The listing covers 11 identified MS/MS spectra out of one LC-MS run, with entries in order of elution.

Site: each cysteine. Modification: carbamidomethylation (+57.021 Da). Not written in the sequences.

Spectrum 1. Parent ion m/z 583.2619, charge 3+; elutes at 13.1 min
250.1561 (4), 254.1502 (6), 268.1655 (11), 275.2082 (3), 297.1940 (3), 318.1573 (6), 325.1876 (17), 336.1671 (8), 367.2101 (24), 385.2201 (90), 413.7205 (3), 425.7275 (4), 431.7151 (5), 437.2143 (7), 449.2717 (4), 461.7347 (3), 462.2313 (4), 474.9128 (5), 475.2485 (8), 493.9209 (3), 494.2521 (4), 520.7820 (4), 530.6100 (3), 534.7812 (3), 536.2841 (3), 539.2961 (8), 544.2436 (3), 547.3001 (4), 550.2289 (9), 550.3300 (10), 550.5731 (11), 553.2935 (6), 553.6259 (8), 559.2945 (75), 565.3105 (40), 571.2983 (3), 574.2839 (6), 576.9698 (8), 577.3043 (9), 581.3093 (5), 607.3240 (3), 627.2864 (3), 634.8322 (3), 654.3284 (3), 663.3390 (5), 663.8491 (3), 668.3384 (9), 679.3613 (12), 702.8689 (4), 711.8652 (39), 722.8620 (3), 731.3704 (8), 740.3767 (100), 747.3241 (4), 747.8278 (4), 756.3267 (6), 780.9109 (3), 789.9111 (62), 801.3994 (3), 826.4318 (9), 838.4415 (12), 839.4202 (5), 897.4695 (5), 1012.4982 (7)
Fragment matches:
- 431.72: y(8)++
- 581.31: y(5)
- 627.29: y(11)++
- 668.34: y(6)
- 747.32: y(13)-H2O++
- 747.83: y(13)-H2O++ isotope
- 756.33: y(13)++
Sequence: VHEEFEDGHSGVSYR
Confidence: 0.90

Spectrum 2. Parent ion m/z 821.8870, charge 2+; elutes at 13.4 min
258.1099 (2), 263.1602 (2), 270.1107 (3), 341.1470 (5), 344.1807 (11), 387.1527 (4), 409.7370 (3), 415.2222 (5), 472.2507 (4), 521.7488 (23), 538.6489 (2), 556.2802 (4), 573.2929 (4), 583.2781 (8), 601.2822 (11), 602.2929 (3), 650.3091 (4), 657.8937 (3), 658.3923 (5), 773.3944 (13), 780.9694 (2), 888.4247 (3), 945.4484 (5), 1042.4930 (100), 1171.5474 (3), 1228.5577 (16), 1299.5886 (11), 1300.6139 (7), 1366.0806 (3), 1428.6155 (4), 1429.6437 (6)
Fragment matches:
- 258.11: int(QE)
- 270.11: int(PGD)
- 341.15: int(GEPG)
- 344.18: b(3)
- 387.15: int(EAGE)
- 415.22: b(4)
- 521.75: y(10)++
- 573.29: a(6)
- 583.28: b(6)-H2O
- 601.28: b(6)
- 650.31: y(13)++
- 773.39: y(7)
- 888.42: y(8)
- 945.45: y(9)
- 1042.49: y(10)
- 1171.55: y(11)
- 1228.56: y(12)
- 1299.59: y(13)
- 1428.62: y(14)
Sequence: TLEAGEPGDGGQEQVR
Confidence: 0.99

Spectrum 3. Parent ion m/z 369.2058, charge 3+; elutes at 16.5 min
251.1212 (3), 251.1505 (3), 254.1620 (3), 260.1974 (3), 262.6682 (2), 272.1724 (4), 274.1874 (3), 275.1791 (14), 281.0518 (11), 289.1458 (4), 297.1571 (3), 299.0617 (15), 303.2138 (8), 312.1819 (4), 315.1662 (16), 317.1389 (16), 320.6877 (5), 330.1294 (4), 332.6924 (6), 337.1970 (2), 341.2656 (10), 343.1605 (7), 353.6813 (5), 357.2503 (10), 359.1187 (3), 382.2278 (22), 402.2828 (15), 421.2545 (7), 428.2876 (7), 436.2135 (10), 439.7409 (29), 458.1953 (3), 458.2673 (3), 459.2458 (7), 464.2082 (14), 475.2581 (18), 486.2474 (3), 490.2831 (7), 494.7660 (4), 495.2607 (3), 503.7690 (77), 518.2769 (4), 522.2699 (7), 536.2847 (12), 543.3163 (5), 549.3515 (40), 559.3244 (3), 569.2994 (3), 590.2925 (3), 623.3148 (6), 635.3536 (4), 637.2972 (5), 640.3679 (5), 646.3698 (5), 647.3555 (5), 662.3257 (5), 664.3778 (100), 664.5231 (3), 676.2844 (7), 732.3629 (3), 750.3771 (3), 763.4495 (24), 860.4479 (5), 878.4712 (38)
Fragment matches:
- 275.18: y(4)++
- 303.21: y(2)
- 315.17: a(4)
- 330.13: int(DVD)
- 332.69: y(5)++
- 343.16: b(4)
- 382.23: y(6)++
- 402.28: y(3)
- 439.74: y(7)++
- 475.26: y(8)++
- 494.77: y(9)-H2O++
- 495.26: y(9)-NH3++
- 503.77: y(9)++
- 549.35: y(4)
- 646.37: y(5)-H2O
- 647.36: y(5)-NH3
- 664.38: y(5)
- 763.45: y(6)
- 878.47: y(7)
Sequence: VGADVDFVRK
Confidence: 0.99

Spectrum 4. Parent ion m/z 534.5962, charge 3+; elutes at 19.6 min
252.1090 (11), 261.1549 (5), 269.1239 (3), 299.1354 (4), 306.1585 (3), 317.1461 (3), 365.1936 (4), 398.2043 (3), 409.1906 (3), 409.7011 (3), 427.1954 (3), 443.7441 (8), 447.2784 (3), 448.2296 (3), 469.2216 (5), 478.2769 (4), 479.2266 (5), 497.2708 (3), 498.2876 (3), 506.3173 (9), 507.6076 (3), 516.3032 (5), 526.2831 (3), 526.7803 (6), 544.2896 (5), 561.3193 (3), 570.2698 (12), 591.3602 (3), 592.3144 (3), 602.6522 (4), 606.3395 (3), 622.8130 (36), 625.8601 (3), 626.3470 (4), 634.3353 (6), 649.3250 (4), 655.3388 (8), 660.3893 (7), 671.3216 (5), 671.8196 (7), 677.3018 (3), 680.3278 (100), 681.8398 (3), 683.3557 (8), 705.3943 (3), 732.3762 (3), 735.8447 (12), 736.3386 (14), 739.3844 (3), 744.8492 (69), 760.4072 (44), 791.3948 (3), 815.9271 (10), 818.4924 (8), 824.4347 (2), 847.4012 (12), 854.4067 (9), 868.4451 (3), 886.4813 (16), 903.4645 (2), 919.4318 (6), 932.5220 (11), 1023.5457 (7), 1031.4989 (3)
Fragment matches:
- 306.16: y(2)
- 469.22: y(3)
- 570.27: y(4)
- 622.81: y(10)++
- 671.32: y(11)-H2O++
- 671.82: y(11)-NH3++
- 680.33: y(11)++
- 683.36: y(5)
- 735.84: y(12)-H2O++
- 736.34: y(12)-NH3++
- 744.85: y(12)++
- 868.45: y(7)
- 919.43: b(8)
- 1031.50: y(8)
Sequence: LEDGRYGQLTYMR
Confidence: 0.99
Probably co-isolated: HNLLLSMNK (2+), giving b(2) 252.11, y(2) 261.15, b(3) 365.19, b(4) 478.28, y(4) 479.23, b(5) 591.36, y(5) 592.31, y(6) 705.39, y(8) 932.52

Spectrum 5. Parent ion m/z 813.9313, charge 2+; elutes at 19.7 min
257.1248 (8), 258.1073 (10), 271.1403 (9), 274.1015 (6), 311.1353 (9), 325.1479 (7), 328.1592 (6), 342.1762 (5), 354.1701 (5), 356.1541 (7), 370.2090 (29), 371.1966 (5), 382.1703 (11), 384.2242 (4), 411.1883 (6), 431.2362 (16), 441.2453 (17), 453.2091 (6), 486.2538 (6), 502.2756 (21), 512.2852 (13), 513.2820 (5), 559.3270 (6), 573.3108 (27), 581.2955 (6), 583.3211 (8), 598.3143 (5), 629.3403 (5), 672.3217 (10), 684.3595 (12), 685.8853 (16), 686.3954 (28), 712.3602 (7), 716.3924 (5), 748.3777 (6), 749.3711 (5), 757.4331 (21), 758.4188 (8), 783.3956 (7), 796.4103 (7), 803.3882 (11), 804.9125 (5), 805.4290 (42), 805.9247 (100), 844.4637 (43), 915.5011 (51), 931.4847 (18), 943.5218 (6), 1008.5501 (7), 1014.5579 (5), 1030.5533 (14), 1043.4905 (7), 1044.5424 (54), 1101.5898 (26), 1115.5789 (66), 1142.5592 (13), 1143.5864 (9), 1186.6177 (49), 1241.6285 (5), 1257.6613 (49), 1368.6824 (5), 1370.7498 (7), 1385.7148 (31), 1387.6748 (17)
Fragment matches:
- 257.12: int(QQ)
- 271.14: int(QAA)
- 328.16: int(QQA)
- 342.18: int(QAAA)
- 370.21: b(3)
- 431.24: y(4)
- 441.25: b(4)
- 502.28: y(5)
- 512.29: b(5)
- 573.31: y(6)
- 583.32: b(6)
- 684.36: y(15)-H2O++
- 686.40: y(7)
- 712.36: b(7)
- 748.38: y(16)-H2O++
- 757.43: y(8)
- 783.40: b(8)
- 844.46: y(9)
- 915.50: y(10)
- 1044.54: y(11)
- 1115.58: y(12)
- 1186.62: y(13)
- 1257.66: y(14)
- 1368.68: y(15)-NH3
- 1385.71: y(15)
Sequence: LQQAAAEASALAAGQAR
Confidence: 0.99
Probably co-isolated: LKDEEAQVALEVER (2+), giving b(4) 486.25, y(6) 716.39, y(8) 943.52, y(9) 1014.56, y(12) 1387.67

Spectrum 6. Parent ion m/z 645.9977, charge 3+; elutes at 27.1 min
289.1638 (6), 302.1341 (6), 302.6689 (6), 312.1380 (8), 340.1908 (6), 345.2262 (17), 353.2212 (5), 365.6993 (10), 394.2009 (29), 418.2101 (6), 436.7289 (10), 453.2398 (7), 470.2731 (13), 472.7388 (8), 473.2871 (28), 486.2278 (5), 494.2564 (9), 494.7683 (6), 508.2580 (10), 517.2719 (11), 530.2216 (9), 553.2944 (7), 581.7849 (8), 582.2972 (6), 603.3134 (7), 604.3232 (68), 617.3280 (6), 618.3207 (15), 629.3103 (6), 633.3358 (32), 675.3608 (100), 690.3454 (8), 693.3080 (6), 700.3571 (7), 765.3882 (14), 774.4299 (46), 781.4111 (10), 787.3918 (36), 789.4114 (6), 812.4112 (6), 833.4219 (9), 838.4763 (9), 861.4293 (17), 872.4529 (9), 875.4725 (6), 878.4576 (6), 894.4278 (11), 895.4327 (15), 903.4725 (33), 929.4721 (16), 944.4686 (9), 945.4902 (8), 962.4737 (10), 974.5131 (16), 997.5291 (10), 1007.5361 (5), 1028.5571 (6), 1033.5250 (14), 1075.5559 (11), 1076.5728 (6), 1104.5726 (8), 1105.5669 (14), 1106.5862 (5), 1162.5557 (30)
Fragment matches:
- 302.13: int(TAE)
- 302.67: y(5)++
- 345.23: y(3)
- 365.70: b(7)++
- 470.27: b(5)
- 472.74: b(9)-H2O++
- 473.29: y(4)
- 508.26: b(10)-H2O++
- 581.78: b(11)++
- 604.32: y(5)
- 633.34: b(6)
- 675.36: y(6)
- 774.43: y(7)
- 861.43: b(8)
- 903.47: y(8)
- 944.47: b(9)-H2O
- 962.47: b(9)
- 974.51: y(9)
- 1033.53: b(10)
- 1075.56: y(10)
- 1162.56: b(11)
Sequence: GKANVYPMTAEVAMQLGR
Confidence: 0.99

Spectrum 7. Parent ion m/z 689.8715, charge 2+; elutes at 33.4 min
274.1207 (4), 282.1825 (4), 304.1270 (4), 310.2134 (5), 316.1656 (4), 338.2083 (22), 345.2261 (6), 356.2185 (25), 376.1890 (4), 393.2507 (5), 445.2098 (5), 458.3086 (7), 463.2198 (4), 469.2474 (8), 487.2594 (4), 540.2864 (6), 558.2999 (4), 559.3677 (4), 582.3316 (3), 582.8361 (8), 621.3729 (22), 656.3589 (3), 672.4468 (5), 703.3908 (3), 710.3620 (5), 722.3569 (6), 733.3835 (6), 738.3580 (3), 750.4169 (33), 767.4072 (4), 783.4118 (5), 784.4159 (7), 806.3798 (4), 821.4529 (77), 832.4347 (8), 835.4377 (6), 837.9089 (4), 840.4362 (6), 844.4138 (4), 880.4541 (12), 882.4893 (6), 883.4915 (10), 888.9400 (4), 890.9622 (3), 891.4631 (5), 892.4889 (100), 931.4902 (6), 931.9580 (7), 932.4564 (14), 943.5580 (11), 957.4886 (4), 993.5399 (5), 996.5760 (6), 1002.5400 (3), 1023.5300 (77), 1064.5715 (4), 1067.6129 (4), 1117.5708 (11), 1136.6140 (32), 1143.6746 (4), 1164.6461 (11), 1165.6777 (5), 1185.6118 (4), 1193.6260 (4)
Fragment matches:
- 274.12: int(MAA)
- 338.21: b(3)-H2O
- 345.23: y(3)
- 356.22: b(3)
- 458.31: y(4)
- 469.25: b(4)-H2O
- 487.26: b(4)
- 540.29: b(5)-H2O
- 558.30: b(5)
- 621.37: y(5)
- 733.38: y(6)-NH3
- 750.42: y(6)
- 821.45: y(7)
- 892.49: y(8)
- 1023.53: y(9)
- 1136.61: y(10)
Sequence: ELLMAAEYIVAR
Confidence: 0.99
Probably co-isolated: LFDAVEQLTWR (2+), giving b(3) 376.19, y(5) 703.39, y(6) 832.43, y(8) 1002.54, y(9) 1117.57

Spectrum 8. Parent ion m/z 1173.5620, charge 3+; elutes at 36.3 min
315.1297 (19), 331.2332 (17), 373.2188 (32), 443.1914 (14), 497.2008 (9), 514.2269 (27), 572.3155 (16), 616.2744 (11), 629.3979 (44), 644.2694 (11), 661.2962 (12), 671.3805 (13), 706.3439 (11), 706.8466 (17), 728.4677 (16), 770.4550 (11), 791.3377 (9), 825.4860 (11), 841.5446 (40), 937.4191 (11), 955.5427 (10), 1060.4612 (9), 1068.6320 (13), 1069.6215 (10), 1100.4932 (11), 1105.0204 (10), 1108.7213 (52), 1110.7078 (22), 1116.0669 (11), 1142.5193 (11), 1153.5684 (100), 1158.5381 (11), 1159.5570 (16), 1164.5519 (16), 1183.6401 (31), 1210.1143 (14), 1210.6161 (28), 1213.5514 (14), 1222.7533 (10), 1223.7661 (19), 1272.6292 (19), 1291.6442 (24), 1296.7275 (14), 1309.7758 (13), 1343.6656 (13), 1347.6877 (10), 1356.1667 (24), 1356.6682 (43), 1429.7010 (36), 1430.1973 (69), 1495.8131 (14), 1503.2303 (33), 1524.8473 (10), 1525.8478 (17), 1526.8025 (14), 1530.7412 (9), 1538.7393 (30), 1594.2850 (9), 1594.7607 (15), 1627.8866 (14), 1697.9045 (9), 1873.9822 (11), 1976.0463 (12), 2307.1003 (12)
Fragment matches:
- 315.13: b(3)
- 373.22: y(3)
- 443.19: b(4)
- 497.20: b(5)-NH3
- 514.23: b(5)
- 572.32: y(5)
- 644.27: b(6)-NH3
- 661.30: b(6)
- 671.38: y(6)
- 770.46: y(7)
- 791.34: b(7)-NH3
- 937.42: b(8)
- 955.54: y(9)
- 1068.63: y(10)
- 1105.02: y(22)++
- 1153.57: y(23)++
- 1183.64: y(11)
- 1210.11: y(24)++
- 1210.62: y(24)++ isotope
- 1213.55: b(10)
- 1291.64: y(25)++
- 1296.73: y(12)
- 1356.17: y(26)++
- 1356.67: y(26)++ isotope
- 1429.70: y(27)++
- 1430.20: y(27)++ isotope
- 1495.81: y(15)
- 1503.23: y(28)++
- 1538.74: y(29)++
- 1594.29: y(30)-NH3++
- 1697.90: y(17)
Sequence: NAEQAFFEYIPMDHGASDAGAIDINAVVAQPTR
Confidence: 0.99
Probably co-isolated: QSYQMGHGAVVIASITSCTNTSNPAVLVGAGILAK (3+), giving y(3) 331.23, y(7) 629.40, y(8) 728.47, b(11) 1158.54, y(13) 1222.75

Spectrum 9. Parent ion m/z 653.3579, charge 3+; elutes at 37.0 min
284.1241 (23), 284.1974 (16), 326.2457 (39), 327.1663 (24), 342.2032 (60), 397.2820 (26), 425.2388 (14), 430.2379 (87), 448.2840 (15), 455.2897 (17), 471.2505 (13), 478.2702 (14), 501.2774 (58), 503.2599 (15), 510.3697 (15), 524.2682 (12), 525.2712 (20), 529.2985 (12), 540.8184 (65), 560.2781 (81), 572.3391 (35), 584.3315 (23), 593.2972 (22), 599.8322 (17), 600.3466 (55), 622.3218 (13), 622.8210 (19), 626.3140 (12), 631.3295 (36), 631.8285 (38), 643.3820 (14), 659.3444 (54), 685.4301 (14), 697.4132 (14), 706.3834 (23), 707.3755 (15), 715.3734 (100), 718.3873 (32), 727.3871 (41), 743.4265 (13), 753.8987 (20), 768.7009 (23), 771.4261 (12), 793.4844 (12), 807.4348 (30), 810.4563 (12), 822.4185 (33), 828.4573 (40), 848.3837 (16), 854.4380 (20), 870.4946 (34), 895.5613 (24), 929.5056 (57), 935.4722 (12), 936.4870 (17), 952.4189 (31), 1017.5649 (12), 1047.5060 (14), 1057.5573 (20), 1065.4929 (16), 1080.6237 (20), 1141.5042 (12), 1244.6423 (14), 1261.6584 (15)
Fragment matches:
- 342.20: b(3)
- 455.29: b(4)
- 478.27: y(4)
- 529.30: y(5)-CH4SO
- 593.30: y(5)
- 622.32: y(11)-H2O++
- 622.82: y(11)-NH3++
- 631.33: y(11)++
- 631.83: y(11)++ isotope
- 697.41: b(6)
- 706.38: y(6)
- 807.43: y(7)
- 1244.64: y(11)-NH3
- 1261.66: y(11)
Sequence: LLDILEPTQQTLDALM[Oxidation]K
Confidence: 0.99

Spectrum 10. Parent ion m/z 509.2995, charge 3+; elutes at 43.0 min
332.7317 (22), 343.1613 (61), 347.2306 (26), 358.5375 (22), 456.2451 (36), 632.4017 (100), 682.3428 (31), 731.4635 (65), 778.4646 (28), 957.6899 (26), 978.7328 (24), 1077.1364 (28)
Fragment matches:
- 343.16: b(4)
- 347.23: y(3)
- 456.25: b(5)
- 632.40: y(6)
- 682.34: b(7)
- 731.46: y(7)
Sequence: AGDVIPEIVSVVLSK
Confidence: 0.90

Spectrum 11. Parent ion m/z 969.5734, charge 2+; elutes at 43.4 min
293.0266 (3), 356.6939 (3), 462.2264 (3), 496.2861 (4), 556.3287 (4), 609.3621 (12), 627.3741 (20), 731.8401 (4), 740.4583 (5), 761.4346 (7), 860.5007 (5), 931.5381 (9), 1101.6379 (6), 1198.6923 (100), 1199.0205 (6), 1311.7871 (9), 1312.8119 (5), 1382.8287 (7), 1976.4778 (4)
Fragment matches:
- 556.33: b(5)
- 609.36: b(6)-H2O
- 627.37: b(6)
- 740.46: b(7)
- 761.43: y(7)
- 860.50: y(8)
- 931.54: y(9)
- 1101.64: y(11)
- 1198.69: y(12)
- 1311.79: y(13)
- 1382.83: y(14)
Sequence: TLVELALPGLAVPAAFVTR
Confidence: 0.90

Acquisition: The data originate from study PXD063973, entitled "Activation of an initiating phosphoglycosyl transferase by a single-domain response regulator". The specimen is from Myxococcus xanthus DK 1622. The sample: strain: DK1622 background; material: cells. Proteins were proteolysed with trypsin. Note that the data were acquired on Orbitrap Exploris 480 with HCD fragmentation.